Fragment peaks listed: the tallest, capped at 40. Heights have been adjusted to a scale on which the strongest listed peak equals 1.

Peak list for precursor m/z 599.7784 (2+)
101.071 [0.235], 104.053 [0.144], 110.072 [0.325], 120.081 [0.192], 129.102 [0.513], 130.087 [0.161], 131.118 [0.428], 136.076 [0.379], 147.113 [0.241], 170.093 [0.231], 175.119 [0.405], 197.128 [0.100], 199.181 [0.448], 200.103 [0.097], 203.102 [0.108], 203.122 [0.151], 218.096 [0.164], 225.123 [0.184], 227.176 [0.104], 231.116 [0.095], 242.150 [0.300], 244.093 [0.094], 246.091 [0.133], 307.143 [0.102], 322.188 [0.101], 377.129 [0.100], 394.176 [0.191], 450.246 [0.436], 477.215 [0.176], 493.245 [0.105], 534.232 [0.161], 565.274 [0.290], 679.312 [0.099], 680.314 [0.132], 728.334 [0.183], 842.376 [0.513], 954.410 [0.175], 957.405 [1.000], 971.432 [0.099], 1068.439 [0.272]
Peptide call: LQDNYDQFR
Posterior probability: 99%
Also possible: none in contention
Modifications: none
Chemical formula: C52H75N15O18
Calculated mass: 1197.5415 Da
Bonds covered: 7 of 8
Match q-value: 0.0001
From protein: Tropomodulin (DPMN_023044, A0A9D4LKB8)
Observed mass: 1197.542 Da
Residues whose order the peaks leave open: L1-Q2
Peak identities: 175.119: y1 | 322.188: y2 | 450.246: y3 | 565.274: y4 | 728.334: y5 | 842.376: y6 | 957.405: y7 | 242.150: b2 | 1068.439: y8-17 | 534.232: y8-18^2+ | 225.123: b2-17 | 244.093: int. QD | 101.071: imm. Q | 120.081: imm. F | 136.076: imm. Y

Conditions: The sample was taken from Dreissena rostriformis bugensis. Sample conditions: material: digestive gland. enzyme=trypsin. The mass spectrometer was Q Exactive HF-X.